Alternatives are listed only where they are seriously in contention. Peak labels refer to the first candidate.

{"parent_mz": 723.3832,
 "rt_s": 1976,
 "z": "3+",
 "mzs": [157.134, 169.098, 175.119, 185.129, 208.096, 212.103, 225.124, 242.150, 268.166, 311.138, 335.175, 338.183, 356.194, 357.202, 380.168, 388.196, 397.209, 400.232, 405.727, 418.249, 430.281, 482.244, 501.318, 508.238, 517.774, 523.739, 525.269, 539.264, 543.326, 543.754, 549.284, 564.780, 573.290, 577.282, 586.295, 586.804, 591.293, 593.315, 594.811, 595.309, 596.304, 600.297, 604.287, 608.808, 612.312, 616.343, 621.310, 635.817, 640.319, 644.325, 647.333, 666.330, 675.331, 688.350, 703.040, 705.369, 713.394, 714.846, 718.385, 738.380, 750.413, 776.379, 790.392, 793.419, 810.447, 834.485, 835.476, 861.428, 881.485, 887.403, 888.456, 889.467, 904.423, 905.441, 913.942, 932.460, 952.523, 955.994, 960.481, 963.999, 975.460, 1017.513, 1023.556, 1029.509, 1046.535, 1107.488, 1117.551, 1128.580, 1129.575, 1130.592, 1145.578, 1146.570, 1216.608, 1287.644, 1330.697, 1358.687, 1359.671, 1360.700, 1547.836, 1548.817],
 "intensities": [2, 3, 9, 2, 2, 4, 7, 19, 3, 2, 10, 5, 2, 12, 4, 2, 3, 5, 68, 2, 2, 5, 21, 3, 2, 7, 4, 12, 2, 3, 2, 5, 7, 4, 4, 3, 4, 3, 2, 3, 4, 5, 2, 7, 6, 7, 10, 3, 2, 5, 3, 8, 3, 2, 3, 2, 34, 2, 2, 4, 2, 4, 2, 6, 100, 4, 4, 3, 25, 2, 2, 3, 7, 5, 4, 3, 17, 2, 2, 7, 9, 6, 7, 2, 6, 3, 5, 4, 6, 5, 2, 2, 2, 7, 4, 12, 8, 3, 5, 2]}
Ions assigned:
y1 +R	175.119
y4 +AAI	430.281
y5 +A	501.318
y6 +D	616.343
y7 +P	713.394
y7++	357.202
y8 +P	810.447
y8++	405.727
y9 +A	881.485
y10 +A	952.523
y11 +A	1023.556
y20++	963.999
b2 +LQ	242.150
b3 +N	356.194
b6 +AGH	621.310
b8++ +PG	388.196
b10 +LE	1017.513
b11 +Q	1145.578
b11++	573.290
b12 +A	1216.608
b12++	608.808
b13 +A	1287.644
b13++	644.325
b14 +A	1358.687
b19++	905.441
y8-NH3	793.419
b2-NH3	225.124
b3-H2O	338.183
b6-NH3	604.287
b11-NH3++	564.780
b12-NH3++	600.297
b13-NH3++	635.817
b20-NH3++	932.460
a6	593.315
a14	1330.697
internal AI-CO	157.134
internal AP	169.098
internal AI	185.129
internal PGL	268.166
internal NAGH	380.168
internal PGLE	397.209
internal PGLEQ	525.269
internal PGLEQA	596.304
ID: LQNAGHPGLEQAAAPPDAAAIR
Confidence in the match: 90%
PTMs: none; Elemental formula: C93H150N30O30; Calculated mass: 2167.1134 Da; Explained intensity: 68%; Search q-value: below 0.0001; Protein match: ATP/GTP-binding protein (FRAAL2322, Q0RNB8); Residues: 116-137; Precursor neutral mass: 2167.128 Da; Order taken from the database: L1-Q2, A4-H6, P7-G8, L9-E10, A20-I21

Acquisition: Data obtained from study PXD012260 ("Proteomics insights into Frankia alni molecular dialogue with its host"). Organism: Frankia alni ACN14a. Sample details: strain: ACN14a. Digestion protease: trypsin. The peptides were measured on Q Exactive.